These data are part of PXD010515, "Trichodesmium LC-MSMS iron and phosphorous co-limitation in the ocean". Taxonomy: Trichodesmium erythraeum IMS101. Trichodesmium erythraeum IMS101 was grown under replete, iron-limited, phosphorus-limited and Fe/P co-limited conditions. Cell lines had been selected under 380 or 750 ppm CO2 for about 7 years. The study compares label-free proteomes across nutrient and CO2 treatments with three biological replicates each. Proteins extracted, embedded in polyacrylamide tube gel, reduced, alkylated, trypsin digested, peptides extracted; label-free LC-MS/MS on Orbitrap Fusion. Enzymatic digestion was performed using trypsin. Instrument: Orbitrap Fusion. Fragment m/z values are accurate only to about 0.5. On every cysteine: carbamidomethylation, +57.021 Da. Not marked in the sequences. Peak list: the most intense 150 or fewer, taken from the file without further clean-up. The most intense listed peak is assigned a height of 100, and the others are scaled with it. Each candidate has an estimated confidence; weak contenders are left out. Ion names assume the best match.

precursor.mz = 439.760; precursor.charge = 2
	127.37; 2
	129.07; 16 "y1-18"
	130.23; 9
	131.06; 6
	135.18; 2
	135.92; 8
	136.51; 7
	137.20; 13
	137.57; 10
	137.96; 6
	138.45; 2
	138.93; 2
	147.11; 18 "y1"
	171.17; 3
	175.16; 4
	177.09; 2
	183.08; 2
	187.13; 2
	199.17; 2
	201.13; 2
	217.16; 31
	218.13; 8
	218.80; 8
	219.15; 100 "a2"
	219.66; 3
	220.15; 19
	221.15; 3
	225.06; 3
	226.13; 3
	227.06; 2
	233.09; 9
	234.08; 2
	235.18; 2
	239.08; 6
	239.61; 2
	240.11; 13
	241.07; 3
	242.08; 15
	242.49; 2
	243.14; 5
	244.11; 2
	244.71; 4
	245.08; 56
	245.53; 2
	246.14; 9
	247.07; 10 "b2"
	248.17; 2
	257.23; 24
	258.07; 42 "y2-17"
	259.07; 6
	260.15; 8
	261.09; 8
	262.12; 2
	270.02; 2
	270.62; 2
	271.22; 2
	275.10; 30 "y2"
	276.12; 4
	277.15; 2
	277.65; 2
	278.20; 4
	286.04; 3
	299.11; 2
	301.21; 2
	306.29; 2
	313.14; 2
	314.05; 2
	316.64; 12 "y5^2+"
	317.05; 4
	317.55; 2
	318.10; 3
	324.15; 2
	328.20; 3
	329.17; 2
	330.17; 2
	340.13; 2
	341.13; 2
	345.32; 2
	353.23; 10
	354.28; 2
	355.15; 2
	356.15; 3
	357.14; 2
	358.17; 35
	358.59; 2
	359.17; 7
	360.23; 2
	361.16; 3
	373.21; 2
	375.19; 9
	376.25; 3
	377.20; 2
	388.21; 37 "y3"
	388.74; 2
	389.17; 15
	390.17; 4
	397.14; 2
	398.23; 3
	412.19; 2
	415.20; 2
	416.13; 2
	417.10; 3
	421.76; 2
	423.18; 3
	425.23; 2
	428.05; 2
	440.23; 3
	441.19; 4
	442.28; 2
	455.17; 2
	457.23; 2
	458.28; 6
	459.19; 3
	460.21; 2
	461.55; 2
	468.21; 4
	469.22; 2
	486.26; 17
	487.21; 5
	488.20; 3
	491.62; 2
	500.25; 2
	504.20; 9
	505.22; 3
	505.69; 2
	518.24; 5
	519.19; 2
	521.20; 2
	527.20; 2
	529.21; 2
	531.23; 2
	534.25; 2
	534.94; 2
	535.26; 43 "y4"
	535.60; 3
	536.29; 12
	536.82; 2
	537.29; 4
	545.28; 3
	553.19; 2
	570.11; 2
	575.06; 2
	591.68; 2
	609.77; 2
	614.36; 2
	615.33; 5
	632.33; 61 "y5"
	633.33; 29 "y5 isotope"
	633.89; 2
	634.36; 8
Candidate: FVPFLQK
Certainty: 98%
Calculated monoisotopic mass: 877.5062 Da
Explained intensity: 37%
Bonds covered: 5 of 6
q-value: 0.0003
From protein: DUF2267 domain-containing protein (Tery_1989, Q113T4)
Neutral mass: 877.505 Da